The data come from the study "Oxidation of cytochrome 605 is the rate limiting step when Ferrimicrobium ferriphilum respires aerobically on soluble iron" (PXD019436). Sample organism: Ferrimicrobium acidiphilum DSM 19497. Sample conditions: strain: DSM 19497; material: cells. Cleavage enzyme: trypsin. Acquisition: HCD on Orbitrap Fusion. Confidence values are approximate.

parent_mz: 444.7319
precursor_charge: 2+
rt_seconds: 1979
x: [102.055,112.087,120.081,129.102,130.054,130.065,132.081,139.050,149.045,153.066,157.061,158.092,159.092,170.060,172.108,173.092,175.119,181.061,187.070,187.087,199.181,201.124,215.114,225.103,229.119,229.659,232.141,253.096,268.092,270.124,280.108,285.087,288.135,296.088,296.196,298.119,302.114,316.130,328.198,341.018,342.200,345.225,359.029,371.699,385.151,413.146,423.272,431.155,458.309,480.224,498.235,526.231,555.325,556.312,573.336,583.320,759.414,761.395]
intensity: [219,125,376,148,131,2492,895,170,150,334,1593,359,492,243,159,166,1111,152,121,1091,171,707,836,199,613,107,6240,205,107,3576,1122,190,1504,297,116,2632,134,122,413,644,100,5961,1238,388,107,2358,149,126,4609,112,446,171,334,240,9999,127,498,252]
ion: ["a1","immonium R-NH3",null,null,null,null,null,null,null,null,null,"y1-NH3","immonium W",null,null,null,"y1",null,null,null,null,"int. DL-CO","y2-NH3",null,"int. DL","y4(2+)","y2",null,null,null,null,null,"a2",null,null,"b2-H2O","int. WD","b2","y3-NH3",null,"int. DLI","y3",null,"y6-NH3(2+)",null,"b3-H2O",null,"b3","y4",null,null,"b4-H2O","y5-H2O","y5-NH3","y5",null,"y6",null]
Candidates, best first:
- EWDLIGR	99%
PTMs: none
Elemental formula: C40H61N11O12
Bonds covered: 6 of 6
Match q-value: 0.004
Precursor neutral mass: 887.449 Da
Specificity: one end was not made by the enzyme